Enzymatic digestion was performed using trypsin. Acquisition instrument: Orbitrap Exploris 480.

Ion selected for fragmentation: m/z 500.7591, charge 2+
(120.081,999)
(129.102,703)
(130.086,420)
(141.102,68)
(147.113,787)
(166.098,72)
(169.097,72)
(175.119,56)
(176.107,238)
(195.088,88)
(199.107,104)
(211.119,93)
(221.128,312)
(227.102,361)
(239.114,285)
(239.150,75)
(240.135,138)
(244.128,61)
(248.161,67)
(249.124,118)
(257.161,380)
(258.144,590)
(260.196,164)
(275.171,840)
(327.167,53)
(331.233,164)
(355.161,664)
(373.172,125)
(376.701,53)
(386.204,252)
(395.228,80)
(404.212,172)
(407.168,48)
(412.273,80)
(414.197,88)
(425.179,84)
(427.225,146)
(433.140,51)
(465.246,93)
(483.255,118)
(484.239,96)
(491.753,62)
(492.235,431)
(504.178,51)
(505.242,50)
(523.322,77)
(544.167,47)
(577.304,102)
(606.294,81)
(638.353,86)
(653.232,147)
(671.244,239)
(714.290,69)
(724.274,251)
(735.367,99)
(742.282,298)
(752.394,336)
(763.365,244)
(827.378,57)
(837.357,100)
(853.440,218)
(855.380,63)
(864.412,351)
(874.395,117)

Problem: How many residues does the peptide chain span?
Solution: The peptide is 8 residues long.

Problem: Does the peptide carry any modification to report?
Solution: No modification to report.

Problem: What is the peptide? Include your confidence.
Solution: FTNDKFTK, confident

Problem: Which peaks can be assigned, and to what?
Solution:
imm. F 120.081
y(1) 147.113
y(1)-H2O 129.102
y(1)-NH3 130.086
y(6) 752.394
a(2) 221.128
y(7) 853.440
y(7)^2 427.225
b(2) 249.124
y(6)-NH3 735.367
y(5) 638.353
b(5) 606.294
y(3) 395.228
y(4) 523.322
y(2) 248.161
p-H2O^2 491.753
y(6)^2 376.701
internal NDKF 505.242

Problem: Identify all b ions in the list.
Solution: b2 and b5.